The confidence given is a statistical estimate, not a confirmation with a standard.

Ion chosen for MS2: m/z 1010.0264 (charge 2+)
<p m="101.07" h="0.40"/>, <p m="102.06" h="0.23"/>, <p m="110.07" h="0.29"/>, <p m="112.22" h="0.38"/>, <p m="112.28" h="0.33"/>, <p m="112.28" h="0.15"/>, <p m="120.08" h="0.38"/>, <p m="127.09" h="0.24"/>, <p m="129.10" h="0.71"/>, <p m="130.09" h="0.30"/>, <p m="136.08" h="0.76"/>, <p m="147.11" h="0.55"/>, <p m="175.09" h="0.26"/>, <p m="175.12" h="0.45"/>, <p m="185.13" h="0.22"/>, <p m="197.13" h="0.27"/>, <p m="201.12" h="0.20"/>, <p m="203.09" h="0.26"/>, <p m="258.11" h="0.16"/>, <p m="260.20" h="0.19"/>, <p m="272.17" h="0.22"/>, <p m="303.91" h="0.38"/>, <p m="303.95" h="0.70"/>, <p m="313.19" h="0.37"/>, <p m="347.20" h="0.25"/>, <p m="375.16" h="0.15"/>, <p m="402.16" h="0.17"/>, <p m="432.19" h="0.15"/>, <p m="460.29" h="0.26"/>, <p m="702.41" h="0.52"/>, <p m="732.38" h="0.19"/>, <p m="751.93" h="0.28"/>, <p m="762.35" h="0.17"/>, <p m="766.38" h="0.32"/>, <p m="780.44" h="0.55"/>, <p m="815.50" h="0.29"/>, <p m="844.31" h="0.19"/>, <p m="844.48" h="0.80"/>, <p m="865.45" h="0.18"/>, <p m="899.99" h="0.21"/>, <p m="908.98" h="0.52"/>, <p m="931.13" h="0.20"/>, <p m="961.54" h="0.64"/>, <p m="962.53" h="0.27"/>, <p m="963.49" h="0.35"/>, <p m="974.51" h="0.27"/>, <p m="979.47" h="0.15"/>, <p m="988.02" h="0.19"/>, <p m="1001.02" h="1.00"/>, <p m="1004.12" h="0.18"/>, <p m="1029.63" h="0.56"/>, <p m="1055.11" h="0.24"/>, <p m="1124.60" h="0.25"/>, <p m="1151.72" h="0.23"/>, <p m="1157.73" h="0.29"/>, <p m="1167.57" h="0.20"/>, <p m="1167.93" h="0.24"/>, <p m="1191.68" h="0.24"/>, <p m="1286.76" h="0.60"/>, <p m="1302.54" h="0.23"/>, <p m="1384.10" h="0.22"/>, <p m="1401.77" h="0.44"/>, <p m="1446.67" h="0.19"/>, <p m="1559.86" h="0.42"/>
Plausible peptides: {"AMEGAGTDEKTLIEILATR": "firm, 99%"}
Elemental formula: C85H147N23O31S
Theoretical neutral mass: 2018.0354 Da
Mass error: +1.4 ppm
Intensity explained: 44%
Cleavages seen: 15 of 18
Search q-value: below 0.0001
Stretches of unproven order: G4-A5, T11-L12, A17-T18
Ion assignments:
| m/z | ion |
|---|---|
| 1001.02 | p-H2O 2+ |
| 844.48 | y16 2+ |
| 1286.76 | y11 |
| 1029.63 | y9 |
| 780.44 | y14 2+ |
| 908.98 | y17 2+ |
| 702.41 | y6 |
| 175.12 | y1 |
| 1401.77 | y12 |
| 1559.86 | y14 |
| 1157.73 | y10 |
| 815.50 | y7 |
| 751.93 | y13 2+ |
| 974.51 | y18 2+ |
| 460.29 | y4 |
| 175.09 | a2 |
| 203.09 | b2 |
| 347.20 | y3 |
| 102.06 | imm(E) |
| 185.13 | internal-LA |
| 899.99 | y17-H2O 2+ |
| 1446.67 | b14 |
| 844.31 | b9-H2O |
| 258.11 | internal-EGA |

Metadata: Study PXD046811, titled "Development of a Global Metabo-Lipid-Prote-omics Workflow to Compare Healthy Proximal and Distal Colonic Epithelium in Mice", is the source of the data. The sample originates from Mus musculus. Conditions of this sample: genotype: wild type; health: healthy. Digestion enzyme: trypsin. Fragmentation: HCD; instrument: Q Exactive HF-X.